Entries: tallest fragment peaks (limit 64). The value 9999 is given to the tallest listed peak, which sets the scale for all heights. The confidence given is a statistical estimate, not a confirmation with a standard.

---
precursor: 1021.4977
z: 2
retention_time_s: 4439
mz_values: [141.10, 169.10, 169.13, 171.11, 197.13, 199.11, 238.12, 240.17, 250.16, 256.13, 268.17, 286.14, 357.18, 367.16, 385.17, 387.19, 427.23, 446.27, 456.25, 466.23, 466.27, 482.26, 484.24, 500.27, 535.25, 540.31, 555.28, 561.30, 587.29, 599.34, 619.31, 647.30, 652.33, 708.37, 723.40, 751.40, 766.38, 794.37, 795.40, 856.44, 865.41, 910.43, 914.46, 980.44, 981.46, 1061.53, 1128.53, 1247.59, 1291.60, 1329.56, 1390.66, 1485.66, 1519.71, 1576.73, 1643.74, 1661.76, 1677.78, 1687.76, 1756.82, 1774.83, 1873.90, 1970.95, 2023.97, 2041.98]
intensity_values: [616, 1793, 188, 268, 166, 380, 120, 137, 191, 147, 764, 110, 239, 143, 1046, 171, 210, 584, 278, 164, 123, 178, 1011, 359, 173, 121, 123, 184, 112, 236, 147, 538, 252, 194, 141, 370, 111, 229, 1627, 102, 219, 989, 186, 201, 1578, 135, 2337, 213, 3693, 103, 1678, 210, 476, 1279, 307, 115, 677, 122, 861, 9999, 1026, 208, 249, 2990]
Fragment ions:
y4 446.27
y5 +D 561.30
y6 +F 708.37
y7 +S 795.40
y8 +D 910.43
y9 +A 981.46
y10 +F 1128.53
y11 +Y 1291.60
y12 +V 1390.66
y13 +E 1519.71
y14 +G 1576.73
y15 +T 1677.78
y16 +P 1774.83
y17 +V 1873.90
y18 +P 1970.95
b2 +AP 169.10
b3 +V 268.17
b5 +PT 466.27
b7 +GE 652.33
b8 +V 751.40
b9 +Y 914.46
b10 +F 1061.53
b12 +AD 1247.59
y16-H2O 1756.82
b3-H2O 250.16
a2 141.10
a3 240.17
a8 723.40
precursor 2041.98
PV-CO internal 169.13
PT-CO internal 171.11
PV internal 197.13
PT internal 199.11
PTG-H2O internal 238.12
PTG internal 256.13
GEV internal 286.14
PTGE internal 385.17
TGEV internal 387.19
PTGEV internal 484.24
PTGEVY internal 647.30
Top candidate: APVPTGEVYFADSFDRGTL [99%]
PTMs: none; Elemental formula: C93H136N22O30; Monoisotopic mass: 2040.9793 Da; Error: +0.8 ppm; Matched intensity: 90%; Bond coverage: 15 of 18; Order taken from the database: R16-L19

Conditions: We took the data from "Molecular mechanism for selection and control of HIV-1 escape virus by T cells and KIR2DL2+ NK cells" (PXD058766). The study's record names Homo sapiens and Human immunodeficiency virus 1. Experimental condition: strain: CD4.221-C*12:02; material: B lymphoblastoid cells; treatment: HIV-1 NL4-3 PolV472A infection; genotype: virus Pol V472A mutant; time: 3 days post infection; extract: HLA class I peptides (W6/32 immunoprecipitation); fraction: even fraction pool. No protease was added before measurement. The instrument was Q Exactive HF.